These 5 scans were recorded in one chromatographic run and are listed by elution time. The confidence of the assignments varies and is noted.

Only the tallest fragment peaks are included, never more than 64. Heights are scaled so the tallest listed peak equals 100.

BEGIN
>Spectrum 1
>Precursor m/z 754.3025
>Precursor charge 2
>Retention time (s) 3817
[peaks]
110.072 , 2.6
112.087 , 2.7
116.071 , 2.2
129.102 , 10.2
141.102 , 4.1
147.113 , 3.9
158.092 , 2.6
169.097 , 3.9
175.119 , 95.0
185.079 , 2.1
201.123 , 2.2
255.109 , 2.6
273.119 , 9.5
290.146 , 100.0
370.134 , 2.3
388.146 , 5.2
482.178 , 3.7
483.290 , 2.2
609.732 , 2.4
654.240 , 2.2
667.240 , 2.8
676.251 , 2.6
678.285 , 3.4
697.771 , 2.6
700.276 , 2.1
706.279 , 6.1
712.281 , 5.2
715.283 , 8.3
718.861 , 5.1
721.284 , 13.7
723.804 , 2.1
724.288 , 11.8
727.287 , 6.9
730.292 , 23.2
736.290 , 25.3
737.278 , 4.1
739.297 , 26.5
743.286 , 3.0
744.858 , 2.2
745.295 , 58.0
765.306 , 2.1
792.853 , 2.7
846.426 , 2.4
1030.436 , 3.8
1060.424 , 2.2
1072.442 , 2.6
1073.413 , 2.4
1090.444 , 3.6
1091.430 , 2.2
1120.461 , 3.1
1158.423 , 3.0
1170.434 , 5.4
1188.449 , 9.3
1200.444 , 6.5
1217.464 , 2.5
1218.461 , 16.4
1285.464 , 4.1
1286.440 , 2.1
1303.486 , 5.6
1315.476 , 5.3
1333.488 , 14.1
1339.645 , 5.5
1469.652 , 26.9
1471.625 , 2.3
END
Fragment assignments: nothing assigned
First choice: unidentified

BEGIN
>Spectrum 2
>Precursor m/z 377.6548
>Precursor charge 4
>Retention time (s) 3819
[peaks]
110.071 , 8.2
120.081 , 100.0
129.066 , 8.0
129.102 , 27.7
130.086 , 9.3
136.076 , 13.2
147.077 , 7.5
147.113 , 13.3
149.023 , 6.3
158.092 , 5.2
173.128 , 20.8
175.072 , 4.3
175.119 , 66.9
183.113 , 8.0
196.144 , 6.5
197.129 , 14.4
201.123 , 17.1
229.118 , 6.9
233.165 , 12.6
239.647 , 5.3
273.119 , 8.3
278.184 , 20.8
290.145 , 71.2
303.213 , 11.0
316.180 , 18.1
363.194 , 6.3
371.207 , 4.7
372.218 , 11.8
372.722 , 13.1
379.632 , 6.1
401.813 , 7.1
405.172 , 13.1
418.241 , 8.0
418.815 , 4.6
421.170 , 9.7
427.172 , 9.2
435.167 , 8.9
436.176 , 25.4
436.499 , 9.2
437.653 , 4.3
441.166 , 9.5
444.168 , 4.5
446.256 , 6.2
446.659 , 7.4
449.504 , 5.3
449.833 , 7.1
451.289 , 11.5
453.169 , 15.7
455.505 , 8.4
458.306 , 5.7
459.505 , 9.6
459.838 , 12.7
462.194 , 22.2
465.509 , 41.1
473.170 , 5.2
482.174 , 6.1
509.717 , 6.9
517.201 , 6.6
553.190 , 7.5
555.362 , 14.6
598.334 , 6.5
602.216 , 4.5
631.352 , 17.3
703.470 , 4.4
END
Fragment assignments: nothing assigned
First choice: no peptide assigned

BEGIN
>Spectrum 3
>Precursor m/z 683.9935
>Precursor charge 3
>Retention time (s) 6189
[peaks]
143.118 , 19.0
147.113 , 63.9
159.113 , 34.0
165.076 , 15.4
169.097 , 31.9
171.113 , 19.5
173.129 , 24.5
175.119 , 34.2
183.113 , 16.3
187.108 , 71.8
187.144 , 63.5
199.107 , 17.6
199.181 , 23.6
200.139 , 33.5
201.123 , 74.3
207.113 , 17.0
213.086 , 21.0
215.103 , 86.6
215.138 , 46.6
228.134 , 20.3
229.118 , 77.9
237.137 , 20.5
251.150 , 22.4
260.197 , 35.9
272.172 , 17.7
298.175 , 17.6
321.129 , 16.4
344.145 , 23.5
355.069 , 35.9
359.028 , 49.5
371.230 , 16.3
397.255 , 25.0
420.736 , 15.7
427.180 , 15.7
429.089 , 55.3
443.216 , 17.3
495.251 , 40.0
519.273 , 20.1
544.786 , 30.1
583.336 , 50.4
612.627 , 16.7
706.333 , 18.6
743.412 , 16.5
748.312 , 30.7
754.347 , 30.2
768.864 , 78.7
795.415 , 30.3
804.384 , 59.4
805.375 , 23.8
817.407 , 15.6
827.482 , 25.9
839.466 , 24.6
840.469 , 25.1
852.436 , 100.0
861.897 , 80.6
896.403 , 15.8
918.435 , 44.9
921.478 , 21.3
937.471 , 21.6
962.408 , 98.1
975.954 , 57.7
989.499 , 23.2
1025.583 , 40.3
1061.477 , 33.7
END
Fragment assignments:
  852.436 y7
  962.408 b9
  215.103 b2
  861.897 y15^2
  768.864 y13^2
  229.118 internal-DI
  201.123 internal-DI-28
  187.108 a2
  147.113 y1
  804.384 y14^2
  975.954 y17^2
  583.336 y4
  918.435 y16^2
  495.251 y8^2
  260.197 y2
  1061.477 b10
  169.097 internal-AP
  795.415 y6
  544.786 y9^2
  397.255 y3
  344.145 internal-DID
  989.499 y8
  251.150 internal-HL
  213.086 internal-PD
  237.137 internal-VH
  443.216 b4
  612.627 y16^3
First choice: VDIDAPDVDVHGPDWHLK with a sodium ion in place of a proton (+21.982 Da) (unlocalised) (90%)

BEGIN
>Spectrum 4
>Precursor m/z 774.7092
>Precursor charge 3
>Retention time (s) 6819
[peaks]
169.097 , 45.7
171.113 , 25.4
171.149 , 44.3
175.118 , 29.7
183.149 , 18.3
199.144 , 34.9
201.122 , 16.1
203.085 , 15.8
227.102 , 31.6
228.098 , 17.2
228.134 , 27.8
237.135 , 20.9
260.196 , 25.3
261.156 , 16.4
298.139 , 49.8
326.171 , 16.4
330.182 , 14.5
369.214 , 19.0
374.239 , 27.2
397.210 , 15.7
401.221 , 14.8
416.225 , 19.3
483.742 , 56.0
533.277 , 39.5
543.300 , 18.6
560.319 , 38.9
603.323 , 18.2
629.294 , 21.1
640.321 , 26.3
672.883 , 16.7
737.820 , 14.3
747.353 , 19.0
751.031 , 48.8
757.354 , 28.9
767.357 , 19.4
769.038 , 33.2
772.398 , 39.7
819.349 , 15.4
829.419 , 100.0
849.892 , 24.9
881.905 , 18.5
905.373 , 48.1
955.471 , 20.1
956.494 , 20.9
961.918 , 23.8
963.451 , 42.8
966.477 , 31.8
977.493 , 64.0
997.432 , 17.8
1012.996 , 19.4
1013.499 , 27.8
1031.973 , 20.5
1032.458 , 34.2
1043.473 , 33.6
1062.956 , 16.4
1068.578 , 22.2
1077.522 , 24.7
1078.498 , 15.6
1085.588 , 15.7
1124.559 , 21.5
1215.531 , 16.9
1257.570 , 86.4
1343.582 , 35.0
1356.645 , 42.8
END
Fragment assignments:
  829.419 y7
  1257.570 b12
  483.742 y8^2
  298.139 b3
  751.031 y20^3
  169.097 b2
  1356.645 b13
  963.451 y17^2
  772.398 y6
  533.277 y9^2
  560.319 y4
  1043.473 b10
  769.038 precursor-17^3
  966.477 y8
  227.102 internal-PE
  757.354 y13^2
  1013.499 y18^2 iso1
  228.134 internal-NL
  374.239 y3
  640.321 y11^2
  260.196 y2
  849.892 y15^2
  1077.522 y19^2
  237.135 internal-VH
  1031.973 b19^2
  767.357 b15-17^2
  1012.996 y18^2
  747.353 b14^2
  369.214 a4
  881.905 b17^2
  326.171 internal-PEV
  397.210 b4
First choice: APEVNLNAPDVDVHGPDWNLK plus a sodium ion in place of a proton (+21.982 Da), site not determined (90%)

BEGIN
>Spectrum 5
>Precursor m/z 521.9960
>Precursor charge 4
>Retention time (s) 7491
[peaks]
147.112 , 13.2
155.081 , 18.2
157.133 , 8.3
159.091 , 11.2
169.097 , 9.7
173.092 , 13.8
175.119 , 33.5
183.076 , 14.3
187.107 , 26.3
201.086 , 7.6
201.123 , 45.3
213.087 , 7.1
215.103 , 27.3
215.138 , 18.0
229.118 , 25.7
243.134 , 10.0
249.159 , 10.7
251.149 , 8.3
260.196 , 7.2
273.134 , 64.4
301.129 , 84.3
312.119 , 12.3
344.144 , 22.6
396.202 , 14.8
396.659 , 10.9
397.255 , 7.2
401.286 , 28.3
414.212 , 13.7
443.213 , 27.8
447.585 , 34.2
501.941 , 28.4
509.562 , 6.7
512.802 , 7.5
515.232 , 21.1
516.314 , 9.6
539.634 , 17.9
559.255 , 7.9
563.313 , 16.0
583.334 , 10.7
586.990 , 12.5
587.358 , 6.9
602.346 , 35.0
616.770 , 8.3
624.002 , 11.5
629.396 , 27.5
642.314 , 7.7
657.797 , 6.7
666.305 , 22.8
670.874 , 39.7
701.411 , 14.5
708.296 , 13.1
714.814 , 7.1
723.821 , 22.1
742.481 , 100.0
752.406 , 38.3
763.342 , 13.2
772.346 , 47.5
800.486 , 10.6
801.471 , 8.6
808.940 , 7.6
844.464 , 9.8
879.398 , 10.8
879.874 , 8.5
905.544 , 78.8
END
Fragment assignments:
  772.346 y13^2
  443.213 b4
  215.103 b2
  187.107 a2
  666.305 y11^2
  344.144 internal-DID
  723.821 y12^2
  515.232 y13^3
  763.342 y13-18^2
  147.112 y1
  159.091 imm(W)
  879.398 y15^2
  583.334 y4
  616.770 y10^2
  260.196 y2
  397.255 y3
  714.814 y12-18^2
  657.797 y11-17^2
First choice: VDIDVPDVDVQGPDWHLK + a calcium ion in place of two protons (+37.947 Da) (site open) (90%)

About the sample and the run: Species in the dataset: Homo sapiens and Mus musculus. The proteins underwent trypsin digestion. The instrument was Q Exactive.